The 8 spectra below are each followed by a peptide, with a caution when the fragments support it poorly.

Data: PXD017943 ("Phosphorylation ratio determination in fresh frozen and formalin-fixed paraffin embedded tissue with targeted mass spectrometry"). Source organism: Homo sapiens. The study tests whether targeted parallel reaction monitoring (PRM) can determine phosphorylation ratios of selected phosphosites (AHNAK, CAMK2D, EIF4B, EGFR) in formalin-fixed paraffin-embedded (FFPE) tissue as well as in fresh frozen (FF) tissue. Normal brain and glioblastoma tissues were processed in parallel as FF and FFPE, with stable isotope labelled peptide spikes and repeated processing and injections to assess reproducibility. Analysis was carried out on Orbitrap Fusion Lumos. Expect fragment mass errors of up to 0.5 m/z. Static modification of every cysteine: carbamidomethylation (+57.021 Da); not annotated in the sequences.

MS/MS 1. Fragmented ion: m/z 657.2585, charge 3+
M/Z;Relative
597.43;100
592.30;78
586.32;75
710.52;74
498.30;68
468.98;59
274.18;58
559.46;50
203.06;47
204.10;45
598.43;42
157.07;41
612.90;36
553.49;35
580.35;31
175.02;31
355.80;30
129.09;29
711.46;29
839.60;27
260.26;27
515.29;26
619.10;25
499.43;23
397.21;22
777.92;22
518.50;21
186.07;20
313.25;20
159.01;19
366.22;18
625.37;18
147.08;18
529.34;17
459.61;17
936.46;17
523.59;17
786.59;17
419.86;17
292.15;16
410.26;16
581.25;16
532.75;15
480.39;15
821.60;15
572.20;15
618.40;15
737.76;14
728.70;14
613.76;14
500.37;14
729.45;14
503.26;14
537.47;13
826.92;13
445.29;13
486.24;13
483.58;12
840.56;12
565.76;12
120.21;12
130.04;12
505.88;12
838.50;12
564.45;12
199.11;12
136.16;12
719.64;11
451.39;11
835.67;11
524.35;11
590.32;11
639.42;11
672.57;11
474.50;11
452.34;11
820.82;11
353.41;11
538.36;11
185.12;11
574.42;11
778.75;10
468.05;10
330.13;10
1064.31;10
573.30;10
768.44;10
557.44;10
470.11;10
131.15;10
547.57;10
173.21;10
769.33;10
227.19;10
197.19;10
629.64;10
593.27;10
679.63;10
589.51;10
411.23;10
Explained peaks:
  147.08 y1 +K
  260.26 y2 +L
  397.21 y3 +H
  498.30 y4 +T
  597.43 y5 +V
  710.52 y6 +L
  839.60 y7 +E
  468.98 y8++ +P
  826.92 y13++
  203.06 b2 +SD
  129.09 y1-H2O
  580.35 y5-NH3
  185.12 b2-H2O
  175.02 a2
  499.43 y4 13C
  581.25 y5-NH3 13C
  598.43 y5 13C
  711.46 y6 13C
  840.56 y7 13C
Top candidate: SDDS(+79.97)KSS(+79.97)S(+79.97)PELVTHLK
Reliability: low, 40%
Alternatives: SDDS(+79.97)KS(+79.97)SS(+79.97)PELVTHLK, very low, 35%; SDDSKS(+79.97)S(+79.97)S(+79.97)PELVTHLK, very low, 20%

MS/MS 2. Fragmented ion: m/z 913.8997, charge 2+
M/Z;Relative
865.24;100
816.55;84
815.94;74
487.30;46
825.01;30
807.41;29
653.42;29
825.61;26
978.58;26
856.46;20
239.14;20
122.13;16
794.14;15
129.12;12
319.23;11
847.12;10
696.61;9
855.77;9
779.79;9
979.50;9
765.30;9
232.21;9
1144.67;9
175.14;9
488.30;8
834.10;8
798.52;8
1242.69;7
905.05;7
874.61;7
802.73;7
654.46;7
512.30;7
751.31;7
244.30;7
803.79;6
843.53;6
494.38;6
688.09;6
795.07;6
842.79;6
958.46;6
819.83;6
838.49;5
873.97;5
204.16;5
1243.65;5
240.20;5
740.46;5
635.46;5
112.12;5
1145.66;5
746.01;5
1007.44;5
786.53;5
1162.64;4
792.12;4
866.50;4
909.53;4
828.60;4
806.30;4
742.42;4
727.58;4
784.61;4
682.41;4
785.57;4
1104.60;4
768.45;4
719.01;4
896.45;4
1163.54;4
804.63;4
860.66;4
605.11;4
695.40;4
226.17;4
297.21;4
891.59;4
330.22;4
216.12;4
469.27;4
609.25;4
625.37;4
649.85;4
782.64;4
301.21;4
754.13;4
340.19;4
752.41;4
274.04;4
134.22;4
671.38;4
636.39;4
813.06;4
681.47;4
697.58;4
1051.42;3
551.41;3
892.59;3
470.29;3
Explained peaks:
  175.14 y1 +R
  232.21 y2 +G
  319.23 y3 +S
  487.30 y5 +PA
  751.31 y7 +PS(+79.97)
  239.14 b2 +TH
  340.19 b3 +T
  512.30 b5 +TA
  625.37 b6 +L
  909.53 b9 +AGR
  301.21 y3-H2O
  469.27 y5-H2O
  653.42 y7-H3PO4
  1104.60 y11-H3PO4
  891.59 b9-H2O
  978.58 b10-H3PO4
  1242.69 b12-H3PO4
  865.24 precursor-H3PO4++
  488.30 y5 13C
  654.46 y7-H3PO4 13C
  752.41 y7 13C
  979.50 b10-H3PO4 13C
  1243.65 b12-H3PO4 13C
Top candidate: THTTALAGRS(+79.97)PS(+79.97)PASGR
Reliability: high, 99%
Alternatives: n/a

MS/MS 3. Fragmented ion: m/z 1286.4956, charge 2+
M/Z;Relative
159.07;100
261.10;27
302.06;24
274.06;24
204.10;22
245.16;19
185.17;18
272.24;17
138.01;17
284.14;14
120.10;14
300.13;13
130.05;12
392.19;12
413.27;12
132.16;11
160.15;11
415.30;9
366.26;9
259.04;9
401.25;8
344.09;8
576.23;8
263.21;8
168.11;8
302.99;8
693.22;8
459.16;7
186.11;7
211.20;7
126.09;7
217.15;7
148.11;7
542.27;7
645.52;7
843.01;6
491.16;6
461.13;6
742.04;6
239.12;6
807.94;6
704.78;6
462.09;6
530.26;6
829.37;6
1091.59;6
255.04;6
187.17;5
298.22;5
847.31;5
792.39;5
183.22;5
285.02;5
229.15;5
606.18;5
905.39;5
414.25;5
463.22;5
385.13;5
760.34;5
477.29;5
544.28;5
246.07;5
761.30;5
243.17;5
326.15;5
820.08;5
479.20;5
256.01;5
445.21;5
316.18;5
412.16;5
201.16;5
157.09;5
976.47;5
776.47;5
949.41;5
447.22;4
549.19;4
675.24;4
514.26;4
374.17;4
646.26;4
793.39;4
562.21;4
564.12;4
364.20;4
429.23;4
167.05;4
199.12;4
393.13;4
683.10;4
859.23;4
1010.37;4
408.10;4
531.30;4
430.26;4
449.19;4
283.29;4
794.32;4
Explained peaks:
  148.11 y1 +E
  261.10 y2 +L
  447.22 y3 +W
  562.21 y4 +D
  905.39 y7 +DEV
  185.17 b2 +IA
  284.14 b3 +V
  413.27 b4 +E
  576.23 b5 +Y
  130.05 y1-H2O
  429.23 y3-H2O
  167.05 b2-H2O
  760.34 b7-H2O
  847.31 b8-H2O
  976.47 b9-H2O
  157.09 a2
  120.10 imm(F)
  159.07 imm(W)
Top candidate: IAVEYSDSEDDS(+79.97)EFDEVDWLE
Reliability: low, 50%
Alternatives: IAVEYSDS(+79.97)EDDSEFDEVDWLE, very low, 35%

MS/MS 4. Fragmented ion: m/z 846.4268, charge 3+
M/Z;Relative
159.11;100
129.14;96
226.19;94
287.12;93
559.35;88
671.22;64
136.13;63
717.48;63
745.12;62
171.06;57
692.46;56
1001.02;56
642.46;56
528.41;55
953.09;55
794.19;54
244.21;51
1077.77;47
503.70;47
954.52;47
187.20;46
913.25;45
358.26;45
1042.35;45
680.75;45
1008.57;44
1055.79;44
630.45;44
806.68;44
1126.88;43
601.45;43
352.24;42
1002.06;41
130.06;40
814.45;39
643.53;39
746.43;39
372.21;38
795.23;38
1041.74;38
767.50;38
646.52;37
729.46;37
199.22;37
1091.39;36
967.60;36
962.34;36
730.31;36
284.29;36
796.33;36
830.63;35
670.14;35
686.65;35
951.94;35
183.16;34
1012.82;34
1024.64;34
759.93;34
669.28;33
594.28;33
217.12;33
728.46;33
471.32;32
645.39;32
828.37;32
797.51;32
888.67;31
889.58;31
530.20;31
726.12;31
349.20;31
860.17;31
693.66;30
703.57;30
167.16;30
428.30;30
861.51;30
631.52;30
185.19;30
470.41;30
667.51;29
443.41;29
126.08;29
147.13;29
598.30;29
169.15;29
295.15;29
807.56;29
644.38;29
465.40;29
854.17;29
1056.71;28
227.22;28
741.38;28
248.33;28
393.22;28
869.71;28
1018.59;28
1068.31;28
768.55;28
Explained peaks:
  147.13 y1 +K
  248.33 y2 +T
  349.20 y3 +T
  559.35 y5 +PI
  630.45 y6 +A
  717.48 y7 +S
  830.63 y8 +L
  1055.79 y10 +PQ
  645.39 y12++ +FS
  806.68 y15++ +PKP
  962.34 y18++ +SGS(+79.97)
  1018.59 y19++ +L
  159.11 b2 +TG
  287.12 b3 +Q
  358.26 b4 +A
  954.52 b19++
  129.14 y1-H2O
  869.71 y17-H3PO4++
  598.30 b7-NH3
  828.37 b10-H3PO4
  741.38 b9-H2O or b16-H3PO4++
  1056.71 y10 13C
Top candidate: TGQAGSLSGS(+79.97)PKPFSPQLSAPITTK
Reliability: fairly high, 90%
Alternatives: n/a

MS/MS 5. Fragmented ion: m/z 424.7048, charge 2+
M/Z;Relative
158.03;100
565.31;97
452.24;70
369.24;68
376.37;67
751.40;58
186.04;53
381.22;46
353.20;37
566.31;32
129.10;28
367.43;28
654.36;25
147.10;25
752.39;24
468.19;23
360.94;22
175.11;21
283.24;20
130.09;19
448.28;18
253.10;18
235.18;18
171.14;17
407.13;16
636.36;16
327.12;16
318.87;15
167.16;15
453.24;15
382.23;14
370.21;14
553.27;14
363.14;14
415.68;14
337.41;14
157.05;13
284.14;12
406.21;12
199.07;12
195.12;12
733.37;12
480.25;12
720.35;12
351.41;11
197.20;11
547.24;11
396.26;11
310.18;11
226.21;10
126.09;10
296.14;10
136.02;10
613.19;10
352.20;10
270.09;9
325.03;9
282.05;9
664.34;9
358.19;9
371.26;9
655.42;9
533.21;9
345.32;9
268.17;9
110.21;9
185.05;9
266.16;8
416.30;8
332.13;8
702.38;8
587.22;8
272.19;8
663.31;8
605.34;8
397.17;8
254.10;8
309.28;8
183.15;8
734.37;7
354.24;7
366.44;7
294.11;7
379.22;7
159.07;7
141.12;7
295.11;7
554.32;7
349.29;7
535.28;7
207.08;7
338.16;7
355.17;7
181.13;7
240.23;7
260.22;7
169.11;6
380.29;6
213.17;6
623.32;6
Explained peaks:
  147.10 y1 +K
  253.10 b2 +AT(+79.97)
  310.18 b3 +G
  381.22 b4 +A
  565.31 b6 +LA
  702.38 b7 +H
  129.10 y1-H2O
  266.16 y2-H2O
  283.24 b4-H3PO4
  363.14 b4-H2O
  396.26 b5-H3PO4
  547.24 b6-H2O
  282.05 a3
  415.68 precursor-H2O++
  110.21 imm(H)
  382.23 b4 13C
  566.31 b6 13C
Top candidate: AT(+79.97)GALAHK
Reliability: medium, 80%
Alternatives: n/a

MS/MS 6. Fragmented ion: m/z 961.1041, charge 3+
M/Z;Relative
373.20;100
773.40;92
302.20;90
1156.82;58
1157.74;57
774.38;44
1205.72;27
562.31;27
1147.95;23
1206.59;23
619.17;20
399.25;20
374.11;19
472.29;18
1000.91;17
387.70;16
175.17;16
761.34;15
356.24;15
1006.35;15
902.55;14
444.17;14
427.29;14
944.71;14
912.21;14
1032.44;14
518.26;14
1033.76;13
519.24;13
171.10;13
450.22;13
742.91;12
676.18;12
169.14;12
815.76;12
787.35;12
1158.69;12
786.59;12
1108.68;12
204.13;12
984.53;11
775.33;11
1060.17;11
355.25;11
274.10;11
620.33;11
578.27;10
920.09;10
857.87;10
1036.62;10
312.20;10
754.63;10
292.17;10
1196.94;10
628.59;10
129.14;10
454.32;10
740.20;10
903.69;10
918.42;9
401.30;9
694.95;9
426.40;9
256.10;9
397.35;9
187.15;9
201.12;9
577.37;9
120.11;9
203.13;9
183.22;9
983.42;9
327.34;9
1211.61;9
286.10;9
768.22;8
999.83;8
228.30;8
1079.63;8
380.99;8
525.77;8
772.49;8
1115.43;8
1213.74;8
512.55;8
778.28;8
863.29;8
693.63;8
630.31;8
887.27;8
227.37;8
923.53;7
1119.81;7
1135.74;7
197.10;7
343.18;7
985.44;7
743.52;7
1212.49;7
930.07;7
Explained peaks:
  175.17 y1 +R
  518.26 y6
  773.40 y9 +PGT
  902.55 y10 +E
  1205.72 y23++
  203.13 b2 +SD
  302.20 b3 +V
  373.20 b4 +A
  472.29 b5 +V
  630.31 y19-H3PO4+++
  355.25 b4-H2O
  454.32 b5-H2O
  1156.82 y23-H3PO4++ or y22++
  374.11 b4 13C
  774.38 y9 13C
  903.69 y10 13C
Top candidate: SDVAVPLTLHGYS(+79.97)DLDSEEPGTGGAASR
Reliability: low, 55%
Alternatives: SDVAVPLTLHGYSDLDS(+79.97)EEPGTGGAASR, very low, 35%; SDVAVPLTLHGY(+79.97)SDLDSEEPGTGGAASR, very low, 5%

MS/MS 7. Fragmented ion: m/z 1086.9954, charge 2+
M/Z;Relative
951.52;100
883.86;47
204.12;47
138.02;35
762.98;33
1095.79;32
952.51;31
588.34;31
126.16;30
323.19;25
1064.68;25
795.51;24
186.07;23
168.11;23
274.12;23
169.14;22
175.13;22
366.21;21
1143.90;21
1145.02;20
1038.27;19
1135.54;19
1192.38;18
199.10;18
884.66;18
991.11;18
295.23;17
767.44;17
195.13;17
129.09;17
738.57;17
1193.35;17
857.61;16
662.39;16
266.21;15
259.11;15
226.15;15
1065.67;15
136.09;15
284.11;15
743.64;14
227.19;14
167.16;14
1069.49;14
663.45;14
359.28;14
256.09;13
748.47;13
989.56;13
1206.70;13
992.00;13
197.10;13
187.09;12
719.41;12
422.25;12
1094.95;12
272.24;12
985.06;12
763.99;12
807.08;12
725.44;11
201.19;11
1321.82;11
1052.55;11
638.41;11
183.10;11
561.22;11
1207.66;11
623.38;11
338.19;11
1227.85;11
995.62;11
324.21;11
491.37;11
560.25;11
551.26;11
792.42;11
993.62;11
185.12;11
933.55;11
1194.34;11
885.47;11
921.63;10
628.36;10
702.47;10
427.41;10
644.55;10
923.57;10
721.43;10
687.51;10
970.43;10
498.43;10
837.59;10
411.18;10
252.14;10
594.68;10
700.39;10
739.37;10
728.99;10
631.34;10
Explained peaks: none
Top candidate: unknown

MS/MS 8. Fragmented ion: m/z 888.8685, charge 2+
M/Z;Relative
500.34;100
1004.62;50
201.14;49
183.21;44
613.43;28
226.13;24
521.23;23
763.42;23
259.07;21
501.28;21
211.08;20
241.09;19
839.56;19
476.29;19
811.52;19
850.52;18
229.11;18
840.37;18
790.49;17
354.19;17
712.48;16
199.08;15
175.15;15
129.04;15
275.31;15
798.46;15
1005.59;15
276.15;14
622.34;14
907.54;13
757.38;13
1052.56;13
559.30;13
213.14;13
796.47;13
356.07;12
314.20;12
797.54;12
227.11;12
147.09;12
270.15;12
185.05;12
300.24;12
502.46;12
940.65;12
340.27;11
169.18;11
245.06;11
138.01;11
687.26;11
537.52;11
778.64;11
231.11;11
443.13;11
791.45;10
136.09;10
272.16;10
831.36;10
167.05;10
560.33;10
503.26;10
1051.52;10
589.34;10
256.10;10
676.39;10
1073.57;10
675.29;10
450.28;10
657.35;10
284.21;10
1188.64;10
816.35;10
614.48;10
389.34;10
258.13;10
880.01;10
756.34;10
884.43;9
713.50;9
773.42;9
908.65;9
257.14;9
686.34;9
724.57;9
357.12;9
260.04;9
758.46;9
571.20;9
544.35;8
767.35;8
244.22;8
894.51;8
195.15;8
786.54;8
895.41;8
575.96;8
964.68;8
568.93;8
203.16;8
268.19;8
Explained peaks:
  175.15 y1 +R
  276.15 y2 +T
  389.34 y3 +L
  476.29 y4 +S
  589.34 y5 +L
  676.39 y6 +S
  763.42 y7 +S
  850.52 y8 +S
  907.54 y9 +G
  1004.62 y10 +P
  1073.57 y11-H3PO4
  1188.64 y12-H3PO4
  675.29 b8-H3PO4
  880.01 precursor-H2O++
  908.65 y9 13C
  1005.59 y10 13C
Top candidate: GSSGDSDS(+79.97)PGSSSLSLTR
Reliability: low, 60%
Alternatives: GSSGDS(+79.97)DSPGSSSLSLTR, very low, 20%; GSS(+79.97)GDSDSPGSSSLSLTR, very low, 10%; GS(+79.97)SGDSDSPGSSSLSLTR, very low, 5%